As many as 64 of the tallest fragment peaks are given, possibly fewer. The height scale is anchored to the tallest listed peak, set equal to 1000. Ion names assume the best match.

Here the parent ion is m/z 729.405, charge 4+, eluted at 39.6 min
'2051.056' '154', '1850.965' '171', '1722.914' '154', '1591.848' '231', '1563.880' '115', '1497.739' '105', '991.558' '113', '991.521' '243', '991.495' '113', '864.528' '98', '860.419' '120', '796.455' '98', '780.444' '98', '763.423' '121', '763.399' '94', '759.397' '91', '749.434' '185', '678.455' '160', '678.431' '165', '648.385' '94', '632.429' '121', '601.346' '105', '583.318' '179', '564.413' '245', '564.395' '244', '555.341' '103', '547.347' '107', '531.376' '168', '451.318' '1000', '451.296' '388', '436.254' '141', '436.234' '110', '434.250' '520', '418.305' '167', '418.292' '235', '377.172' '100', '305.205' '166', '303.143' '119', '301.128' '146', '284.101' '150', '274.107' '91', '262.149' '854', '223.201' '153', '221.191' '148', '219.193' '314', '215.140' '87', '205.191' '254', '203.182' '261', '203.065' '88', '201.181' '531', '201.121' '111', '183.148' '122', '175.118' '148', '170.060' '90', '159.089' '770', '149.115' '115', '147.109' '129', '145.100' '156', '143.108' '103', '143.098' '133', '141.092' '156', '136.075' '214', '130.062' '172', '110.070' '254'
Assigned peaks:
451.318: y1+ +K[iTRAQ8plex]
564.395: y2+ +I
678.455: y3+ +N
864.528: y4+ +W
434.250: b1+ +[iTRAQ8plex]-E
547.347: b2+ +L
648.385: b3+ +T
763.423: b4+ +D
991.521: b6+ +LD
1591.848: b11+
1722.914: b12+ +M
1850.965: b13+ +Q
2051.056: b15+ +SL
136.075: imm. Y
159.089: imm. W
Peptide: [iTRAQ8plex]-ELTDLDYRPIAMQSLWNIK[iTRAQ8plex]
Probability correct: 99%
PTMs: an iTRAQ 8-plex tag on the N-terminus and an iTRAQ 8-plex tag on K19
Formula: C118[13C]14H212N32[15N]2O37S
Calculated mass: 2913.5884 Da
Share of listed intensity explained: 34%
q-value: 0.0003
Species: Felis catus
Stretches of unproven order: L5-D6, Y7-A11, S14-L15

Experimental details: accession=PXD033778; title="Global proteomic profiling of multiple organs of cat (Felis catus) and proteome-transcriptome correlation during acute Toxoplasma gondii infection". The sample originates from Felis catus. Recorded for this sample: time: 7 days post-infection. The enzyme used for digestion was trypsin. MS/MS acquired on TripleTOF 5600.